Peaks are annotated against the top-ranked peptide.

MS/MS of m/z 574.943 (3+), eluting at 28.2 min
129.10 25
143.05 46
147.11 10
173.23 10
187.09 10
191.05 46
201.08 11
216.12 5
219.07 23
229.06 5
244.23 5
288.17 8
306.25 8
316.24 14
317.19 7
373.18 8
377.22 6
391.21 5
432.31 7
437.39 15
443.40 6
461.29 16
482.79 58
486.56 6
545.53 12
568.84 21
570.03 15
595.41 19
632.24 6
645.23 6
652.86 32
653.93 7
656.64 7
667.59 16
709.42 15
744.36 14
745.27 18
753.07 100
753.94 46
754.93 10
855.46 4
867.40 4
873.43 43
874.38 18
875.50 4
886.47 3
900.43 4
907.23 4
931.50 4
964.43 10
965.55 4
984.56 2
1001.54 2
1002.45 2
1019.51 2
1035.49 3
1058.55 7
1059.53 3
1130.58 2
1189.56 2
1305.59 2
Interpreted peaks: {"y1": 147.11, "y8": 873.43, "y8^2": 437.39, "y9": 1001.54, "y10": 1058.55, "y11": 1189.56, "y11^2": 595.41, "y12^2": 652.86, "y13^2": 709.42, "y14^2": 753.07, "b2": 219.07, "b3": 306.25, "y1-H2O": 129.10, "y8-H2O": 855.46, "y9-NH3": 984.56, "b2-H2O": 201.08, "b3-H2O": 288.17, "a2": 191.05, "y14-NH3^2 or y14-H2O^2": 744.36, "precursor-H2O^3": 568.84, "y8 M+1": 874.38, "y10 M+1": 1059.53}
Proposed sequence: SMSLDMGQPSQANTKK, firm, 99%
Molecular formula: C69H119N21O26S2
Backbone bonds with an ion: 8 of 15
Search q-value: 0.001
Protein match: Neurofibromin (Nf1, Q04690)
Species: Mus musculus
Measured neutral mass: 1721.807 Da

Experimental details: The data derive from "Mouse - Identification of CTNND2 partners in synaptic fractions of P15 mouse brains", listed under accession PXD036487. In terms of species, the sample is from Mus musculus. Protein digestion was performed with trypsin. Run on Orbitrap Fusion, fragmented with HCD. The fragment scans are low resolution (about ±0.5 m/z).